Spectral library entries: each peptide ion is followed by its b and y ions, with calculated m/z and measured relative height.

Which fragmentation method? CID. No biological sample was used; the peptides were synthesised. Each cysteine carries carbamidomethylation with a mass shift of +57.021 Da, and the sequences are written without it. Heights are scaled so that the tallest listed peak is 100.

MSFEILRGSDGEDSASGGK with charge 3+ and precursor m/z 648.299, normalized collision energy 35
204.13 (1) "y2"
210.12 (1) "y5++"
219.08 (4) "b2"
261.16 (2) "y3"
311.15 (1) "y7++"
348.19 (9) "y4"
366.15 (2) "b3"
404.18 (1) "y9++"
419.22 (2) "y5"
439.23 (6) "b7++"
461.69 (2) "y10++"
495.19 (6) "b4"
505.21 (1) "y11++"
506.26 (6) "y6"
511.26 (5) "b9++"
533.72 (3) "y12++"
568.77 (13) "b10++"
597.28 (3) "b11++"
608.27 (8) "b5"
611.77 (16) "y13++"
621.28 (16) "y7"
661.81 (3) "b12++"
668.31 (19) "y14++"
719.32 (4) "b13++"
721.36 (4) "b6"
724.85 (22) "y15++"
750.33 (11) "y8"
762.84 (2) "b14++"
789.37 (41) "y16++"
798.35 (2) "b15++"
807.35 (17) "y9"
841.87 (2) "b16++"
862.91 (100) "y17++"
870.38 (1) "b17++"
877.46 (4) "b7"
906.42 (73) "y18++"
922.37 (8) "y10"
934.48 (1) "b8"
1009.41 (1) "y11"
1021.51 (2) "b9"
1066.43 (7) "y12"
1136.54 (1) "b10"
1193.56 (1) "b11"
1222.53 (1) "y13"
1322.60 (1) "b12"
1437.63 (1) "b13"

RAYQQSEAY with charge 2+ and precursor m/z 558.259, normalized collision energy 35
182.08 (25) "y1"
228.15 (1) "b2"
253.12 (27) "y2"
324.17 (1) "b5++"
367.68 (1) "b6++"
382.16 (3) "y3"
391.21 (4) "b3"
432.20 (13) "b7++"
467.72 (100) "b8++"
469.19 (7) "y4"
519.27 (7) "b4"
597.25 (5) "y5"
647.33 (14) "b5"
725.31 (3) "y6"
734.36 (5) "b6"
863.40 (51) "b7"
888.37 (2) "y7"
934.44 (73) "b8"

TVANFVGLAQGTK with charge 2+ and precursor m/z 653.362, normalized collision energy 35
201.12 (6) "b2"
248.16 (1) "y2"
272.16 (4) "b3"
305.18 (11) "y3"
309.18 (1) "y6++"
386.20 (4) "b4"
387.23 (3) "y8++"
433.24 (16) "y4"
460.76 (2) "y9++"
504.28 (32) "y5"
533.27 (19) "b5"
553.30 (29) "y11++"
602.84 (1) "y12++"
617.36 (14) "y6"
632.34 (18) "b6"
674.38 (100) "y7"
689.36 (1) "b7"
773.45 (68) "y8"
802.45 (6) "b8"
873.48 (5) "b9"
920.52 (22) "y9"
1001.54 (10) "b10"
1034.56 (20) "y10"
1058.56 (2) "b11"
1105.60 (49) "y11"
1159.61 (5) "b12"
1204.67 (1) "y12"

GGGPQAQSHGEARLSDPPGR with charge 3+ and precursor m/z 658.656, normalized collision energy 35
232.14 (1) "y2"
269.12 (1) "b4"
271.14 (1) "y5++"
329.19 (1) "y3"
371.20 (1) "y7++"
397.18 (1) "b5"
426.25 (54) "y4"
439.20 (1) "b10++"
449.25 (1) "y8++"
468.22 (1) "b6"
484.77 (2) "y9++"
539.24 (1) "b12++"
541.27 (1) "y5"
549.29 (1) "y10++"
577.80 (2) "y11++"
596.28 (1) "b7"
617.29 (2) "b13++"
628.30 (1) "y6"
683.31 (1) "b8"
689.84 (3) "y13++"
741.39 (1) "y7"
753.87 (3) "y14++"
774.86 (100) "b16++"
789.39 (3) "y15++"
820.37 (1) "b9"
823.39 (1) "b17++"
853.42 (1) "y16++"
871.91 (1) "b18++"
877.39 (1) "b10"
897.49 (1) "y8"
900.42 (1) "b19++"
901.95 (1) "y17++"
930.46 (1) "y18++"
968.53 (1) "y9"
1006.43 (2) "b11"
1077.47 (1) "b12"
1154.59 (1) "y11"
1378.68 (1) "y13"

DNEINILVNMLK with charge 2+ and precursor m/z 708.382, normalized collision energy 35
230.08 (8) "b2"
260.20 (4) "y2"
359.12 (28) "b3"
359.22 (28) "y6++"
391.24 (10) "y3"
472.20 (21) "b4"
472.78 (2) "y8++"
505.28 (68) "y4"
529.33 (1) "y9++"
586.25 (8) "b5"
593.85 (3) "y10++"
604.35 (42) "y5"
650.87 (2) "y11++"
699.33 (56) "b6"
717.43 (71) "y6"
812.41 (14) "b7"
830.52 (23) "y7"
911.48 (35) "b8"
944.56 (100) "y8"
1025.53 (7) "b9"
1057.64 (33) "y9"
1156.57 (10) "b10"
1186.69 (10) "y10"
1269.65 (16) "b11"
1300.73 (1) "y11"

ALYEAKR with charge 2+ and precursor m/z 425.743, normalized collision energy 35
175.12 (14) "y1"
185.13 (27) "b2"
252.15 (6) "y4++"
303.21 (10) "y2"
333.68 (79) "y5++"
348.19 (100) "b3"
374.25 (26) "y3"
390.22 (41) "y6++"
477.23 (4) "b4"
503.29 (28) "y4"
548.27 (6) "b5"
666.36 (71) "y5"
676.37 (3) "b6"

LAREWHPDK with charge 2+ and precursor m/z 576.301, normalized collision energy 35
185.13 (1) "b2"
262.14 (4) "y2"
341.23 (15) "b3"
359.19 (42) "y3"
397.21 (9) "b6++"
406.19 (1) "y6++"
445.74 (2) "b7++"
470.27 (8) "b4"
484.24 (2) "y7++"
496.25 (3) "y4"
503.25 (64) "b8++"
519.76 (2) "y8++"
656.35 (7) "b5"
682.33 (5) "y5"
793.41 (100) "b6"
811.37 (3) "y6"
890.46 (1) "b7"
967.47 (1) "y7"
1005.49 (17) "b8"
1038.51 (1) "y8"

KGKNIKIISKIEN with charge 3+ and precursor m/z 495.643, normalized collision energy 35
186.12 (1) "b2"
252.14 (1) "y4++"
262.10 (2) "y2"
314.22 (2) "b3"
335.22 (44) "b6++"
352.20 (2) "y6++"
375.19 (11) "y3"
391.77 (46) "b7++"
408.74 (8) "y7++"
428.26 (2) "b4"
448.31 (33) "b8++"
472.79 (12) "y8++"
503.28 (4) "y4"
529.33 (3) "y9++"
541.35 (14) "b5"
555.87 (11) "b10++"
590.31 (48) "y5"
612.41 (24) "b11++"
650.40 (6) "y11++"
669.44 (21) "b6"
676.93 (40) "b12++"
678.91 (100) "y12++"
703.40 (55) "y6"
782.52 (3) "b7"
816.48 (38) "y7"
895.61 (2) "b8"
944.58 (1) "y8"
982.64 (1) "b9"
1171.70 (1) "y10"